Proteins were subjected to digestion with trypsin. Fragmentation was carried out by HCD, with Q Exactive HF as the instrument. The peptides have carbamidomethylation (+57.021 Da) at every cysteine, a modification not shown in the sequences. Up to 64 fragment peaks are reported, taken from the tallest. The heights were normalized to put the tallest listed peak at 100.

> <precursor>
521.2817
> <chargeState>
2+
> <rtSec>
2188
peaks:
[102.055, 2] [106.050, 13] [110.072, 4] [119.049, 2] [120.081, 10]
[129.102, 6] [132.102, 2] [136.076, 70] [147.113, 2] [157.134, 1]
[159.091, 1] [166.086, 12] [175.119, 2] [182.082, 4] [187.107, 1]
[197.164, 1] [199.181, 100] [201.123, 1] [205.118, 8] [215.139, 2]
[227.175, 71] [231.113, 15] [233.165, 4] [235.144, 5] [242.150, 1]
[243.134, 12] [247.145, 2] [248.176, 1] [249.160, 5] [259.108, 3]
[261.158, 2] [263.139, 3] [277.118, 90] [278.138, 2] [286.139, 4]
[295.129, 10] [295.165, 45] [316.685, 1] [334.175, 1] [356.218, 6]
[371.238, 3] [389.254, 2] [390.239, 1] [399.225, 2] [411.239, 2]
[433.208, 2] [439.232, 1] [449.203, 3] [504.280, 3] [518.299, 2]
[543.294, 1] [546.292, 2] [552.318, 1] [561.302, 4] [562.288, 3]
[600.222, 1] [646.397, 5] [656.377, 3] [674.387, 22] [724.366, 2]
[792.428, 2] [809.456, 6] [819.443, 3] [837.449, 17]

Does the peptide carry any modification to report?
No, none to report.

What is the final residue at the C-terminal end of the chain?
S = serine.

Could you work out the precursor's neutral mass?
1040.549 Da, obtained as 2 × (m/z − 1.00728).

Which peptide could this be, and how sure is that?
  KFLDGIYVS (99%)

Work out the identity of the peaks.
106.05 = y1; 120.08 = F immonium; 136.08 = Y immonium; 187.11 = y2-H2O; 205.12 = y2; 248.18 = a2; 286.14 = int. LDG; 334.18 = int. GIY; 389.25 = b3; 399.23 = int. LDGI; 433.21 = int. FLDG; 449.20 = int. DGIY; 504.28 = b4; 543.29 = b5-H2O; 561.30 = b5; 656.38 = b6-H2O; 674.39 = b6; 809.46 = a7; 819.44 = b7-H2O; 837.45 = b7

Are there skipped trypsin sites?
missed=1; after K1.